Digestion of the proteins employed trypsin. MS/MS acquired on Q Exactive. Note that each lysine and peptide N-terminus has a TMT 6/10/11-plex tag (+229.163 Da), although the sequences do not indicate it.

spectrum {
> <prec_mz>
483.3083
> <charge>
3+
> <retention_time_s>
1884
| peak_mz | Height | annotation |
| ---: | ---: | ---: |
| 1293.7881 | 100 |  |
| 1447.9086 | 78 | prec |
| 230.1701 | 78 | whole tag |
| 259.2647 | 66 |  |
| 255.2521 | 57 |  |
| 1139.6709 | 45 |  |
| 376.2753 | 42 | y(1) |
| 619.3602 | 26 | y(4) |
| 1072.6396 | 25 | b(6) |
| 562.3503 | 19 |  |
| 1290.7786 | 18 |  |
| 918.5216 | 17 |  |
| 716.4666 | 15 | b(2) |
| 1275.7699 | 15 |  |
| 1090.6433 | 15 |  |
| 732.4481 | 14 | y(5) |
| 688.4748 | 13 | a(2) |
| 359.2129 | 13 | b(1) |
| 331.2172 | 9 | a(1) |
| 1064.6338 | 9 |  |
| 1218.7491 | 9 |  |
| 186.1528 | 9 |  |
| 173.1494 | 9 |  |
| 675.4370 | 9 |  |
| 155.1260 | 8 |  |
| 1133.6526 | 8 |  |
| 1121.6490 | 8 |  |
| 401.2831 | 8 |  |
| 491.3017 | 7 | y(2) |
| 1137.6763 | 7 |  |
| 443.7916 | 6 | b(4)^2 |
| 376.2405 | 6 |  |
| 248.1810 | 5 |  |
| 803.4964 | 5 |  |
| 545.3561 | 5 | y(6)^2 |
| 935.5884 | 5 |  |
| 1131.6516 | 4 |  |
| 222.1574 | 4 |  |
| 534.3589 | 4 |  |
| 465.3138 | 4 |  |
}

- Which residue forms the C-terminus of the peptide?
  K, lysine.

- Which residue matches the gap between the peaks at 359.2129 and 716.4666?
  The spacing comes out at 357.2537. That corresponds to lysine (K) with a TMT 6/10/11-plex tag, residue mass 357.2579.

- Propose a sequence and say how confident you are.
  EKLGADK
Confidence: 0.99

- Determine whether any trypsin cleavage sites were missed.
  1; cleavage was missed after K2.